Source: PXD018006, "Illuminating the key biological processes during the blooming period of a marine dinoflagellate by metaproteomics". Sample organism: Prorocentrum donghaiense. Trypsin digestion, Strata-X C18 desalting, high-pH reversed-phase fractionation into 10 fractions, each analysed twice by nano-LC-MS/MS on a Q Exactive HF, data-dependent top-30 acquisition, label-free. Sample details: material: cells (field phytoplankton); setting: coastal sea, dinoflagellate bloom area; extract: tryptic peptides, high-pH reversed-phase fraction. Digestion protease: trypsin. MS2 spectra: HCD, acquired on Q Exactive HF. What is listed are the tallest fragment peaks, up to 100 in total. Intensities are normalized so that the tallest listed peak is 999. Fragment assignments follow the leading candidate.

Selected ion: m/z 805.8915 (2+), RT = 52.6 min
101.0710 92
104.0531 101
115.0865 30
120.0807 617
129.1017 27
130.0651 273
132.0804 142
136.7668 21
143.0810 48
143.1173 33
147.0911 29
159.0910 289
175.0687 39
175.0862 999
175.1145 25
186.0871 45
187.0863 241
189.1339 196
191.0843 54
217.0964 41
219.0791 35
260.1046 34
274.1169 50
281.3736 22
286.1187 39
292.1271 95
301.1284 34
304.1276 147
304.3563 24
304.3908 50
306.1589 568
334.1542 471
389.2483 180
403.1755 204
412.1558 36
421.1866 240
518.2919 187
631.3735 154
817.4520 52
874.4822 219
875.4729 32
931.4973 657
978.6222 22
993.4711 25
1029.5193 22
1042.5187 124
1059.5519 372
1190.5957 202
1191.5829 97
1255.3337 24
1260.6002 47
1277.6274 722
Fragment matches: 189.1339 is y(1); 389.2483 is y(3); 518.2919 is y(4); 631.3735 is y(5); 817.4520 is y(6); 874.4822 is y(7); 931.4973 is y(8); 1059.5519 is y(9); 1277.6274 is y(11); 334.1542 is b(2); 1042.5187 is y(9)-NH3; 1260.6002 is y(11)-NH3; 306.1589 is a(2); 186.0871 is internal-QG; 191.0843 is internal-AM(+15.99)-CO; 219.0791 is internal-AM(+15.99); 301.1284 is internal-GGW; 101.0710 is imm. Q; 104.0531 is imm. M; 120.0807 is imm. F; 159.0910 is imm. W
Best candidate: FWAM(+15.99)QGGWIESLR(+14.02) 0.85
Precursor error: -1.7 ppm; Share of listed intensity explained: 61%; From protein: Photosystem II CP43 protein (psbC, Q5DWT7); Location: 321-333; Measured neutral mass: 1609.768 Da; Order not fixed by the main ion series: F1-W2, A3-M4, S11-L12